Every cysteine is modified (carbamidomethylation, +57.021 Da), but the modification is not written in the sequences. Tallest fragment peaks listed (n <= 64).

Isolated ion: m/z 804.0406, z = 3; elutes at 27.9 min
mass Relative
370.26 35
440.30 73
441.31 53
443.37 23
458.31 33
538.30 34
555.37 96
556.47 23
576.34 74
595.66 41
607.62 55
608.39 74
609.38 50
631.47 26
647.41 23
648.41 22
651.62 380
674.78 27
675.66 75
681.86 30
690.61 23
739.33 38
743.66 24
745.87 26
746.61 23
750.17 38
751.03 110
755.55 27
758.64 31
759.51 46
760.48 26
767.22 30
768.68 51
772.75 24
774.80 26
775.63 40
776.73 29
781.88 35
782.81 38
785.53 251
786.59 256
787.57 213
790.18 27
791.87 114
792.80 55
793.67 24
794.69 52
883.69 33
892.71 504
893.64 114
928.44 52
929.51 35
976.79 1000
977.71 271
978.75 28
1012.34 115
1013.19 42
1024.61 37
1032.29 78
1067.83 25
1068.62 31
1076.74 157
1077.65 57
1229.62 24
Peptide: QEEAPAPTQ(+0.98)EDAGTTEAKPEPGR
Estimated confidence: toss-up
Alternatives: QEEAPAPTQEDAGTTEAKPEPGR as its M+1 isotope, long shot; Q(+0.98)EEAPAPTQEDAGTTEAKPEPGR, long shot
Observed mass: 2409.100 Da
Fragment ions, assuming the first: 976.79: y19^2 or b19^2, 892.71: y17^2, 651.62: y19^3, 1076.74: y21^2, 1012.34: y20^2, 555.37: y5 or b5

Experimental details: The biological material was derived from Mus musculus. Experimental condition: run type: fraction series; material: brain; extract: whole proteome, in-gel tryptic digest; fraction: 3. Enzyme used for proteolysis: trypsin. Instrument: LTQ Orbitrap; fragmentation: CID. Expect fragment mass errors of up to 0.5 m/z.